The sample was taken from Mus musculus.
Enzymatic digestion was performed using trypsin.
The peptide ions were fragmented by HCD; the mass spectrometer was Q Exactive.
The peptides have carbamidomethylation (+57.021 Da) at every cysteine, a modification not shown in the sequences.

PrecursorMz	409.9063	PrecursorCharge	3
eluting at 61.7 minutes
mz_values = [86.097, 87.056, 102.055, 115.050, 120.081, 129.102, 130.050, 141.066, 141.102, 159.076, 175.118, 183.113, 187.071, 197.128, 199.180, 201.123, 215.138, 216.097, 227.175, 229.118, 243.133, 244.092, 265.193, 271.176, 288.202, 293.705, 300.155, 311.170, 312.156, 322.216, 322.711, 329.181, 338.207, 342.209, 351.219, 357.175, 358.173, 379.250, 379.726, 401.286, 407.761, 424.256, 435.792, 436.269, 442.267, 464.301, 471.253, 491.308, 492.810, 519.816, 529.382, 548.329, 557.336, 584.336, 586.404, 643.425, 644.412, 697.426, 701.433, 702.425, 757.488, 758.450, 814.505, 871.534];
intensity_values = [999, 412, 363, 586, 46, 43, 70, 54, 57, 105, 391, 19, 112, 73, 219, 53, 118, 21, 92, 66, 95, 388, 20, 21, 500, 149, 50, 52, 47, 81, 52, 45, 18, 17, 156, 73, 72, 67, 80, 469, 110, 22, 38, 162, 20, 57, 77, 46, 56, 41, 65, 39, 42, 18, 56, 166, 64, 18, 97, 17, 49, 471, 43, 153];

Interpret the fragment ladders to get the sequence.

The uncharged mass of the precursor at m/z 409.9063 (3+) is 1226.697 Da.

Reading the y ions from the C-terminus, with water plus a proton (19.018) as the start:
y1 175.118: +156.100 = R
y2 288.202: +113.084 = L/I
y3 401.286: +113.084 = L/I
y(n) 643.425: +242.139 = perhaps E + L/I, or K + N (order unknown)
y(n) 758.450: +115.025 = D
y(n) 871.534: +113.084 = L/I
How far from the last y ion to MH+? 356.17 = an unassigned stretch

b-ion ladder, read starting at the N-terminus, from a single proton (1.007):
b(n) 115.050: +114.043 = tentatively N, or G + G
b(n) 244.092: +129.042 = E
b(n) 357.175: +113.083 = L/I

That gives (114.043 Da)ELLD(242.139 Da)LLR; these steps do not settle the rest. Read L as L or I.

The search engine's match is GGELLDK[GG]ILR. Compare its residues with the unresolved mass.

GG accounts for the 114.043 gap (calc. 114.043).
K[GG] accounts for the 242.139 gap (calc. 242.138).
Whole peptide: calculated 1226.698 Da, measured 1226.697.

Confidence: 0.99
Annotation:
  175.118 y1
  288.202 y2
  401.286 y3
  643.425 y4
  322.216 y4^2+
  758.450 y5
  379.726 y5^2+
  871.534 y6
  436.269 y6^2+
  492.810 y7^2+
  557.336 y8^2+
  115.050 b2
  244.092 b3
  357.175 b4
  271.176 y2-NH3
  548.329 y8-H2O^2+
  87.056 a2
  216.097 a3
  329.181 a4
  159.076 int GE-CO
  187.071 int GE
  199.180 int LL-CO
  201.123 int LD-CO
  215.138 int EL-CO
  227.175 int LL
  229.118 int LD
  243.133 int EL
  300.155 int GEL
  358.173 int DK[GG]
  471.253 int LDK[GG]
  584.336 int LLDK[GG]
  86.097 Imm-L/I
  102.055 Imm-E